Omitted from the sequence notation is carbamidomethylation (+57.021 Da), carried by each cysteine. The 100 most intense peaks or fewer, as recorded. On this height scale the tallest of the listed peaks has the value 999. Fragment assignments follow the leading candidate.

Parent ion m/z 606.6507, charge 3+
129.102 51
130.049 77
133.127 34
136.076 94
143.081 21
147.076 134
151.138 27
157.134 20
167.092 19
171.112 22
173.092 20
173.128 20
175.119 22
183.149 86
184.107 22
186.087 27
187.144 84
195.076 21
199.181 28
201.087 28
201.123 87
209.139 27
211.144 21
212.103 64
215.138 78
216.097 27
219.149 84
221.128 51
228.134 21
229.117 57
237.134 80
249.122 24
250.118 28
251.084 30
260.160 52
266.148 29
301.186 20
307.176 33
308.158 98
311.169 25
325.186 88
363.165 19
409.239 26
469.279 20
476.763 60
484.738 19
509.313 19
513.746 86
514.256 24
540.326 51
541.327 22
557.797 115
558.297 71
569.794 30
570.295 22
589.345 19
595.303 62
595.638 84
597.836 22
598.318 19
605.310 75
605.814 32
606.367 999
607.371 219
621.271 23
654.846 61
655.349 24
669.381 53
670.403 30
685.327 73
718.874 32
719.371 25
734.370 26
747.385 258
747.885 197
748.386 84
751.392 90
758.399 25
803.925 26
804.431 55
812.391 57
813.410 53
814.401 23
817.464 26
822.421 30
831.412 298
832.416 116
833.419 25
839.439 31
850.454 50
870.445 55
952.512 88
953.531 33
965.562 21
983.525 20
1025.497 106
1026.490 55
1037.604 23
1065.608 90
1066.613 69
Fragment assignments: y1 175.119; a2 184.107; int GGA 186.087; b2-NH3 195.076; b2 212.103; int LGG 228.134; b3-H2O 307.176; b3-NH3 308.158; b3 325.186; y9^2+ 484.738; y11^2+ 569.794; y11^2+ 13C 570.295; y6 621.271; y13^2+ 654.846; y13^2+ 13C 655.349; y15^2+ 718.874; y15^2+ 13C 719.371; y7 734.370; y16^2+ 747.385; y16^2+ 13C 747.885; y16^2+ 13C2 748.386; b16^2+ 758.399; y17^2+ 803.925; y8-H2O 813.410; y8-NH3 814.401; b18^2+ 822.421; y8 831.412; y8 13C 832.416; y8 13C2 833.419; y10 1025.497
Best hit: NPLGGAVALGHPLGCTGAR
How sure: confident, 99%
Modifications: only the fixed ones
Calculated monoisotopic mass: 1816.9366 Da
Mass error: -3.5 ppm
Cleavages seen: 12 of 18
Protein: 3-ketoacyl-CoA thiolase, peroxisomal (ACAA1, P09110)
Organism: Homo sapiens
Order not shown by the fragments: N1-P2, G5-A6, V7-A8, G14-T16, G17-A18

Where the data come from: Organism(s): Homo sapiens. Experimental condition: strain: HCA2-hTert; material: primary fibroblasts; genotype: ATG5 knockout; treatment: heavy SILAC labeling (13C6 Arg, 13C6 Lys); time: 4 days of labeling; medium: SILAC MEM with 15% dialyzed FBS; setting: confluent quiescent culture; fraction: 8. Frag. method: HCD.